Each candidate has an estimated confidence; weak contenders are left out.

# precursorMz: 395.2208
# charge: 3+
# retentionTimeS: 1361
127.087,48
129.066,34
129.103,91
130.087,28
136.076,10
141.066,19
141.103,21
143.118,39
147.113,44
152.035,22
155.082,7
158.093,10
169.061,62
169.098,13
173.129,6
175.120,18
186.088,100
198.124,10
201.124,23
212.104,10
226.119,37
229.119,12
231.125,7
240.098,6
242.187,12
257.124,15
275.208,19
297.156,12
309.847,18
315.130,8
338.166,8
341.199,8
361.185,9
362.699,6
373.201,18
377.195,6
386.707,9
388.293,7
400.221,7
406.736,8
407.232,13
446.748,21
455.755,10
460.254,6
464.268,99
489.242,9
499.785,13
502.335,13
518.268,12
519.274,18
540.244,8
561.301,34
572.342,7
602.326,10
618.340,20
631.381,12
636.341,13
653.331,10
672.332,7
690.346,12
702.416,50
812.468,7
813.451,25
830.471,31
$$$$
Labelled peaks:
y1 +K: 147.113
y2 +K: 275.208
y3 +L: 388.293
y4 +N: 502.335
y5 +E: 631.381
y6 +A: 702.416
y7 +Q: 830.471
y8++ +P: 464.268
y8+++: 309.847
y9++ +A: 499.785
b2 +GQ: 186.088
b3 +A: 257.124
b10++: 519.274
y1-H2O: 129.103
y1-NH3: 130.087
y7-H2O: 812.468
y7-NH3: 813.451
y7-H2O++: 406.736
y7-NH3++: 407.232
y8-NH3++: 455.755
b2-NH3: 169.061
b3-NH3: 240.098
a2: 158.093
int AP-CO: 141.103
int AP: 169.098
int PQ-CO: 198.124
int PQ: 226.119
int LK: 242.187
int QAP: 297.156
int AEN: 315.130
int PQAEN: 540.244
int PQAENL: 653.331
Proposed peptides: {"GQAPQAENLKK": 0.99}
Modifications: none | Calculated monoisotopic mass: 1182.6357 Da | Precursor neutral mass: 1182.641 Da

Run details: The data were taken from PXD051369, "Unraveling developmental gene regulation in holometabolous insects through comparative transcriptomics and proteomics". Material from Bombyx mori was analysed. Recorded for this sample: material: whole animal; time: pupa, day 3 post-pupation; stage: pupa. enzyme=trypsin. Fragment spectra were generated by HCD and measured on Orbitrap Exploris 480.